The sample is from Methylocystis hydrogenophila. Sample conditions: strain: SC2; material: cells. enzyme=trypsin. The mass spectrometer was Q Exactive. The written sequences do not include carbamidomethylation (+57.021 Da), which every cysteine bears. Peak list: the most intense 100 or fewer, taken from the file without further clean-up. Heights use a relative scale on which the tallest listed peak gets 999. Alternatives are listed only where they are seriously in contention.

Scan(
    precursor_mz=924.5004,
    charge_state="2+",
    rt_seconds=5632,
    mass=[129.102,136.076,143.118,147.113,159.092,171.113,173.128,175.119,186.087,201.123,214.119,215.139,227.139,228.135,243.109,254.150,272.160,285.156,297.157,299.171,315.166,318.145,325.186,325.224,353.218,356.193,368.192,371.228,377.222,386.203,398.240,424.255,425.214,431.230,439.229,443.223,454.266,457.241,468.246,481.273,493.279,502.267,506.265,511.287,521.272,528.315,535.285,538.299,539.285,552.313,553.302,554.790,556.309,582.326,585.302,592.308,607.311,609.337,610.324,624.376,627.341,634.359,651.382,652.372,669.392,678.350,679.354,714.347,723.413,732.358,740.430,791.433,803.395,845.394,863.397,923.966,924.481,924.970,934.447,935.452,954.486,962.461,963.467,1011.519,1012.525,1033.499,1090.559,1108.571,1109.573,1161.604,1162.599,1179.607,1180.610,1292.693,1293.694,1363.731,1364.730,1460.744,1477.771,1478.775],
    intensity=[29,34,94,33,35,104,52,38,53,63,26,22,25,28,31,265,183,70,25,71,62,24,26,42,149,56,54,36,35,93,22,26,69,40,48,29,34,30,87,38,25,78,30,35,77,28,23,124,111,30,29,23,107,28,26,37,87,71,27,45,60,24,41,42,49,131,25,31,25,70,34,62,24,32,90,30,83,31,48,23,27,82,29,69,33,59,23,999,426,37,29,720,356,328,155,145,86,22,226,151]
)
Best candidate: GITVNAIAPGYIATEMVK
Match confidence: near certain
Modifications: none; Calculated monoisotopic mass: 1846.9863 Da; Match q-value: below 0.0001; Stretches of unproven order: G1-I2, G10-Y11, M16-V17
Assignments: 147.113 is y1 | 377.222 is y3 | 506.265 is y4 | 607.311 is y5 | 678.350 is y6 | 791.433 is y7 | 1011.519 is y9 | 1108.571 is y10 | 554.790 is y10 2+ | 1179.607 is y11 | 1292.693 is y12 | 1363.731 is y13 | 1477.771 is y14 | 171.113 is b2 | 272.160 is b3 | 371.228 is b4 | 556.309 is b6 | 669.392 is b7 | 740.430 is b8 | 129.102 is y1-H2O | 1090.559 is y10-H2O | 1161.604 is y11-H2O | 1460.744 is y14-NH3 | 254.150 is b3-H2O | 353.218 is b4-H2O | 468.246 is b5-NH3 | 538.299 is b6-H2O | 539.285 is b6-NH3 | 651.382 is b7-H2O | 652.372 is b7-NH3 | 143.118 is a2 | 528.315 is a6 | 173.128 is TV-CO internal | 186.087 is NA internal | 201.123 is TV internal | 214.119 is VN internal | 215.139 is IT internal | 285.156 is VNA internal | 297.157 is TVN-H2O internal | 299.171 is NAI internal | 315.166 is TVN internal | 318.145 is PGY internal | 386.203 is TVNA internal | 398.240 is VNAI internal | 431.230 is PGYI internal | 502.267 is PGYIA internal | 136.076 is immonium Y | 679.354 is y6 M+1 | 1012.525 is y9 M+1 | 1109.573 is y10 M+1 | 1162.599 is y11-H2O M+1 | 1180.610 is y11 M+1 | 1293.694 is y12 M+1 | 1364.730 is y13 M+1 | 1478.775 is y14 M+1